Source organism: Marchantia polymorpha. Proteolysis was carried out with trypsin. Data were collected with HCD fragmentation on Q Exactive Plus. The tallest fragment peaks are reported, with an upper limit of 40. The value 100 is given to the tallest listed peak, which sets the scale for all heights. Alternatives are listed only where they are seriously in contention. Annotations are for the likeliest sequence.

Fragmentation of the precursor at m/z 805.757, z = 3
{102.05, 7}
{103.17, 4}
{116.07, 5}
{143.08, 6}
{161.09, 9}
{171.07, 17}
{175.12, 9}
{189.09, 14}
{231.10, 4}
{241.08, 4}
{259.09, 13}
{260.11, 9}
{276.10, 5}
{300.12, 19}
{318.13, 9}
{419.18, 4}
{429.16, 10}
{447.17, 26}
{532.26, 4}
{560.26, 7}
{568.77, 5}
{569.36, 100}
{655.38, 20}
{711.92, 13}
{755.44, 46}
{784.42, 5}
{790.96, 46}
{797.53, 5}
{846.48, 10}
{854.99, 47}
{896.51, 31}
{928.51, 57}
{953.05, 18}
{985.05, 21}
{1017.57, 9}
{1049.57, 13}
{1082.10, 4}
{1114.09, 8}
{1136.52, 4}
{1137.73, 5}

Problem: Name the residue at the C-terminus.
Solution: Arginine, written R.

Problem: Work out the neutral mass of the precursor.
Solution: 2414.249 Da, where the mass equals 3 times (m/z − 1.00728).

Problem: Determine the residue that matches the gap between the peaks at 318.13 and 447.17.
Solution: A difference of 129.04 is observed; it matches glutamate (E), residue mass 129.04.

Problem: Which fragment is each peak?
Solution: 175.12 = y1; 797.53 = y7; 569.36 = y10(2+); 655.38 = y12(2+); 711.92 = y13(2+); 755.44 = y14(2+); 790.96 = y15(2+); 854.99 = y16(2+); 928.51 = y17(2+); 985.05 = y18(2+); 1049.57 = y19(2+); 1114.09 = y20(2+); 189.09 = b2; 318.13 = b3; 447.17 = b4; 560.26 = b5; 846.48 = y16-NH3(2+); 896.51 = y17-CH4SO(2+); 953.05 = y18-CH4SO(2+); 1017.57 = y19-CH4SO(2+); 1082.10 = y20-CH4SO(2+); 171.07 = b2-H2O; 300.12 = b3-H2O; 429.16 = b4-H2O; 161.09 = a2; 419.18 = a4; 532.26 = a5; 784.42 = p-CH4SO(3+); 231.10 = int TE; 241.08 = int EE-H2O; 259.09 = int EE; 276.10 = int M[+15.9949]Q; 102.05 = immonium E

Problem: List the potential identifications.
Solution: STEEIM[+15.9949]QASLGDPSRPLLLSVR
Confidence: 99%